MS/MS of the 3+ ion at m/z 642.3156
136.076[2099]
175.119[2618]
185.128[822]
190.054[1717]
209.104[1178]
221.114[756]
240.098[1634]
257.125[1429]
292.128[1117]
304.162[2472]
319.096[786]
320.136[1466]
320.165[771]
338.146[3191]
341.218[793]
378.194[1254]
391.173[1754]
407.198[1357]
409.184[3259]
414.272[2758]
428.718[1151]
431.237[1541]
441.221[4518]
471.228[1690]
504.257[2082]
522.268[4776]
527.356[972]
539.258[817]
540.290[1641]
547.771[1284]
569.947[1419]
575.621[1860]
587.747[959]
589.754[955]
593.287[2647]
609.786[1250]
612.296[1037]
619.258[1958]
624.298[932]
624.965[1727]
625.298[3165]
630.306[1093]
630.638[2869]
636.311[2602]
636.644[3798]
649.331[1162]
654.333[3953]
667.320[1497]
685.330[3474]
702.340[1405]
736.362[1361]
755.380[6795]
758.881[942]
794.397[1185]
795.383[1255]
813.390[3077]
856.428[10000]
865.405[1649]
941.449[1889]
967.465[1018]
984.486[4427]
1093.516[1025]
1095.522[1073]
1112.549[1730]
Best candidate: EAHAIYQQQTTNVHER (secure)
PTMs: none
Formula: C81H125N27O28
Mass error: +3.2 ppm
Explained intensity: 73%
Bonds covered: 14 of 15
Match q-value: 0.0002
Neutral mass: 1923.925 Da
Residues the ladder does not order: E1-A2
Ion assignments:
136.076[2099] "Imm-Y"
175.119[2618] "y1"
185.128[822] "int. AI"
190.054[1717] "none"
209.104[1178] "int. AH"
221.114[756] "y3²⁺"
240.098[1634] "none"
257.125[1429] "int. QQ"
292.128[1117] "int. YQ"
304.162[2472] "y2"
319.096[786] "none"
320.136[1466] "b3-H2O"
320.165[771] "none"
338.146[3191] "b3"
341.218[793] "none"
378.194[1254] "y6²⁺"
391.173[1754] "b4-H2O"
407.198[1357] "b7²⁺"
409.184[3259] "b4"
414.272[2758] "none"
428.718[1151] "y7²⁺"
431.237[1541] "none"
441.221[4518] "y3"
471.228[1690] "b8²⁺"
504.257[2082] "b5-H2O"
522.268[4776] "b5"
527.356[972] "none"
539.258[817] "none"
540.290[1641] "y4"
547.771[1284] "y9-H2O²⁺"
569.947[1419] "none"
575.621[1860] "y14³⁺"
587.747[959] "none"
589.754[955] "none"
593.287[2647] "none"
609.786[1250] "none"
612.296[1037] "y10-NH3²⁺"
619.258[1958] "none"
624.298[932] "none"
624.965[1727] "none"
625.298[3165] "none"
630.306[1093] "none"
630.638[2869] "none"
636.311[2602] "b11²⁺"
636.644[3798] "precursor-NH3³⁺"
649.331[1162] "none"
654.333[3953] "y5"
667.320[1497] "b6-H2O"
685.330[3474] "b6"
702.340[1405] "y11²⁺"
736.362[1361] "none"
755.380[6795] "y6"
758.881[942] "y12²⁺"
794.397[1185] "y13²⁺"
795.383[1255] "b7-H2O"
813.390[3077] "b7"
856.428[10000] "y7"
865.405[1649] "none"
941.449[1889] "b8"
967.465[1018] "y8-NH3"
984.486[4427] "y8"
1093.516[1025] "none"
1095.522[1073] "y9-NH3"
1112.549[1730] "y9"

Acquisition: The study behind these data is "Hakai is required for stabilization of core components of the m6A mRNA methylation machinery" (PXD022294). Sample origin: Drosophila melanogaster. Experimental condition: strain: S2R+; material: cells; silac mix: Hakai knockdown (heavy) vs lacZ control knockdown (light), forward. The digest was prepared with trypsin. Tandem mass spectra were obtained on Q Exactive Plus by means of HCD fragmentation.